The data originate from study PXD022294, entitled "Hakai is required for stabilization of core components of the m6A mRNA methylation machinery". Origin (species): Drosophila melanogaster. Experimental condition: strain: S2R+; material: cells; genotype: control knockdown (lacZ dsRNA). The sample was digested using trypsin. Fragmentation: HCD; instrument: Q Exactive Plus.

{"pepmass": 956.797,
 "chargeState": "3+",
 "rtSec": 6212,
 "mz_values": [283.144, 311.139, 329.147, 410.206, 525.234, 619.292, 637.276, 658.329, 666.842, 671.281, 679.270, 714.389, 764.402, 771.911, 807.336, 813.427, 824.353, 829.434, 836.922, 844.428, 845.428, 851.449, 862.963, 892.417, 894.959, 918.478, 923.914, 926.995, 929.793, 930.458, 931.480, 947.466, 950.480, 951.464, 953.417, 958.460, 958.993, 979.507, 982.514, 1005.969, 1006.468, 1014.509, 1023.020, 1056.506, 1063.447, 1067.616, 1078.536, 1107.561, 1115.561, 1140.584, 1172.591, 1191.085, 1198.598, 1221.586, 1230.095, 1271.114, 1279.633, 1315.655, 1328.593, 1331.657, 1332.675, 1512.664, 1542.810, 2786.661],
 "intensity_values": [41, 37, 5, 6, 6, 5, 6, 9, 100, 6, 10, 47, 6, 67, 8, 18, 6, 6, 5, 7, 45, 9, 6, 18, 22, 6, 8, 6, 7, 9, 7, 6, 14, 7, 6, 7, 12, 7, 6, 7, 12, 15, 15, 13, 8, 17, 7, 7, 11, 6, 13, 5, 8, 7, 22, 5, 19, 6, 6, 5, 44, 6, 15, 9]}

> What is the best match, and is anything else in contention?
FYVDNGQQQVM(+15.99)PLPQQQHPNTVQR
Confidence: near certain, 99%

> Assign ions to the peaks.
y6 714.389; y7 851.449; y8 979.507; y9 1107.561; y11 1332.675; y11++ 666.842; y13 1542.810; y13++ 771.911; y14++ 845.428; y15++ 894.959; y16++ 958.993; y17++ 1023.020; y19++ 1115.561; y20++ 1172.591; y21++ 1230.095; y22++ 1279.633; b2 311.139; b3 410.206; b4 525.234; b7 824.353; y11-NH3 1315.655; y11-NH3++ 658.329; y14-CH4SO++ 813.427; y14-NH3++ 836.922; y15-CH4SO++ 862.963; y16-CH4SO++ 926.995; y16-NH3++ 950.480; y17-NH3++ 1014.509; y18-NH3++ 1078.536; y20-CH4SO++ 1140.584; y21-NH3++ 1221.586; y22-NH3++ 1271.114; b6-NH3 679.270; b7-NH3 807.336; b9-NH3 1063.447; a2 283.144; int VDN 329.147; int PQQQH 619.292

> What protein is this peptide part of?
non-specific serine/threonine protein kinase (Gcn2, A0A0B4KHX7), residues 479 to 502.

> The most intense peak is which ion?
The ion observed at m/z 666.842 is y11++. It represents the last 11 residues (PQQQHPNTVQR), charge 2+.